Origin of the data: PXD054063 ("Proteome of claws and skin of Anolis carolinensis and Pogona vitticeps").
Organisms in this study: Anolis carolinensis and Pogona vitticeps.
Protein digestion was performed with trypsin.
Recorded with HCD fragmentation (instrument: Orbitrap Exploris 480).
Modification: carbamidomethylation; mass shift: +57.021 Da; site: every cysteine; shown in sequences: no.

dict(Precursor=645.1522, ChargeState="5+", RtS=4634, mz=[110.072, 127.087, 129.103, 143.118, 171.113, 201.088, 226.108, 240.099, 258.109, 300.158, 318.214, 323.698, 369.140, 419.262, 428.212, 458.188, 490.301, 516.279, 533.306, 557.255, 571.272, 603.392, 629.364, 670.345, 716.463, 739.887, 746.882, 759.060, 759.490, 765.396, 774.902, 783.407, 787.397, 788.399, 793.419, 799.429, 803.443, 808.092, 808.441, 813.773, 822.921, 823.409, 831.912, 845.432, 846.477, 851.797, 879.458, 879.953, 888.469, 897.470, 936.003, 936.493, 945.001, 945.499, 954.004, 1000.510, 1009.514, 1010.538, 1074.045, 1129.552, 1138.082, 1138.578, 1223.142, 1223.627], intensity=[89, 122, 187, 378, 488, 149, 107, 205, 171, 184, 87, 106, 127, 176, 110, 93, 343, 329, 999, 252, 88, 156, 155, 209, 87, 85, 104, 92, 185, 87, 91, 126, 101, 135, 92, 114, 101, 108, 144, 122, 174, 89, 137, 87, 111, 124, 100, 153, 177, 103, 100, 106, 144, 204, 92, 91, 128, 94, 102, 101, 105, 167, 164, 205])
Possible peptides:
1. VAEQELLDASERVQLLHTQNTSLINTK[+43.0058]K [0.40]
Peaks accounted for: 110.072 immonium H | 129.103 y1-H2O | 143.118 a2 | 171.113 b2 | 201.088 AE internal | 240.099 EQ-H2O internal | 258.109 EQ internal | 300.158 b3 | 318.214 y2 | 323.698 y5(2+) | 419.262 y3 | 428.212 b4 | 458.188 AEQE internal | 516.279 y4-NH3 | 533.306 y4 | 557.255 b5 | 629.364 y5-NH3 | 670.345 b6 | 759.060 b20(3+) | 813.773 y21(3+) | 1138.082 b20(2+) | 1138.578 b20(2+)+i | 1223.142 b22-H2O(2+) | 1223.627 b22-NH3(2+)